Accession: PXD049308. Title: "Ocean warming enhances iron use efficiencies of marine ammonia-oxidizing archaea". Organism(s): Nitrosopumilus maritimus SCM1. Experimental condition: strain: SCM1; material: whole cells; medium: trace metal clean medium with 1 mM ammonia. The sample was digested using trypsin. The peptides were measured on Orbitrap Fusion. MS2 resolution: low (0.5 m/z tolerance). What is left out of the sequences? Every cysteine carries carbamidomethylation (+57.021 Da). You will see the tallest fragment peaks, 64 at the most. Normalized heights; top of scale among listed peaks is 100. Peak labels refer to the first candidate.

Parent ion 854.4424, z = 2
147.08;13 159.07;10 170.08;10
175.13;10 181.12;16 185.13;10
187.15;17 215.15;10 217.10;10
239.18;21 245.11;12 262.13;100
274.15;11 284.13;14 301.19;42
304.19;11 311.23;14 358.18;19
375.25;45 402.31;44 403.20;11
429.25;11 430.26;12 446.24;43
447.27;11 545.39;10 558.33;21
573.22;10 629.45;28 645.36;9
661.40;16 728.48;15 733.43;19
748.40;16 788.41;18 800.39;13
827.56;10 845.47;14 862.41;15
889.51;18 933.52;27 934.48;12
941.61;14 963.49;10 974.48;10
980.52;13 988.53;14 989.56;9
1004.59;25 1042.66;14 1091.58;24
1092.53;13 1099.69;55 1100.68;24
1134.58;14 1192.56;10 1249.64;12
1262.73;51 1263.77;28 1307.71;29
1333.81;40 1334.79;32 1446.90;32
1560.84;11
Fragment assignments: 147.08 -> y(1)+; 187.15 -> y(2)-NH3+; 245.11 -> b(2)-NH3+; 262.13 -> b(2)+; 301.19 -> y(3)+; 358.18 -> b(3)-NH3+; 375.25 -> b(3)+; 402.31 -> y(4)+; 403.20 -> y(4)+ isotope; 429.25 -> b(4)-NH3+; 446.24 -> b(4)+; 447.27 -> b(4)+ isotope; 558.33 -> y(6)+; 629.45 -> y(7)+; 728.48 -> y(8)+; 827.56 -> y(9)+; 845.47 -> parent-H2O++; 941.61 -> y(10)+; 963.49 -> b(9)-NH3+; 980.52 -> b(9)+; 1042.66 -> y(11)+; 1099.69 -> y(12)+; 1100.68 -> y(12)+ isotope; 1262.73 -> y(13)+; 1263.77 -> y(13)+ isotope; 1333.81 -> y(14)+; 1334.79 -> y(14)+ isotope; 1446.90 -> y(15)+
Proposed sequence: NM(+15.99)IAYGTNVVAGVTPGK
Probability: 0.99
Modifications: oxidation on M2; Formula: C74H122N20O24S; Explained intensity: 60%; Order not shown by the fragments: N1-M2, G12-V13, P15-G16